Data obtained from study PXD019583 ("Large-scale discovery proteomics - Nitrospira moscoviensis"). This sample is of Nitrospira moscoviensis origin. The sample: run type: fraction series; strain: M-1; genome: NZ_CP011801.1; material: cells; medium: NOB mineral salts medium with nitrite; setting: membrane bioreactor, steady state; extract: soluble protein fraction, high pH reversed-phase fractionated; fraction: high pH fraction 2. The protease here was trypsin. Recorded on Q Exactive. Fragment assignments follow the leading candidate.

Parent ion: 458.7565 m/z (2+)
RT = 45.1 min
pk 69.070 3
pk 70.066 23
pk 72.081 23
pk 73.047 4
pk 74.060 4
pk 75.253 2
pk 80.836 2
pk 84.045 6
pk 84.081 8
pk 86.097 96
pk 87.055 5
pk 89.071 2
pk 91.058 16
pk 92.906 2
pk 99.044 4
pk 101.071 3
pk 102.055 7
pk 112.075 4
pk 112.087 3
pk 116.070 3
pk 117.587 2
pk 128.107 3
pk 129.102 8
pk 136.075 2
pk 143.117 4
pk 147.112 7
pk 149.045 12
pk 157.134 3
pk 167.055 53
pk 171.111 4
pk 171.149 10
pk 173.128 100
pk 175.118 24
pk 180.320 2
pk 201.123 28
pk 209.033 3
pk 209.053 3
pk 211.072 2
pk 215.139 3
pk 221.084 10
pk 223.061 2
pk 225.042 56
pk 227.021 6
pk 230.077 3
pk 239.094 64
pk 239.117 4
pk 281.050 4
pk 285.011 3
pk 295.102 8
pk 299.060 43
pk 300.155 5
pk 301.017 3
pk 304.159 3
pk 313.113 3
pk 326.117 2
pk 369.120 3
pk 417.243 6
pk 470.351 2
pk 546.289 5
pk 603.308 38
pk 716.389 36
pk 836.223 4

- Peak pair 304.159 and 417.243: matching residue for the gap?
  gap=113.084; residue=leucine or isoleucine (L/I); residue mass=113.084

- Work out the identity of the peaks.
  175.118 = y1 +R | 304.159 = y2 +E | 417.243 = y3 +I | 546.289 = y4 +E | 603.308 = y5 +G | 716.389 = y6 +I | 201.123 = b2 +SI | 173.128 = a2 | 143.117 = internal IG-CO | 171.111 = internal IG | 300.155 = internal IGE | 84.045 = immonium E-H2O | 86.097 = immonium L/I | 102.055 = immonium E | 112.087 = immonium R-NH3

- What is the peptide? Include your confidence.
  SIIGEIER
Certainty: confident

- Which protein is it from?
  Carbamoyl phosphate synthase large chain (carB, A0A0K2GFT3), residues 814 to 821.

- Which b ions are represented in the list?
  b2.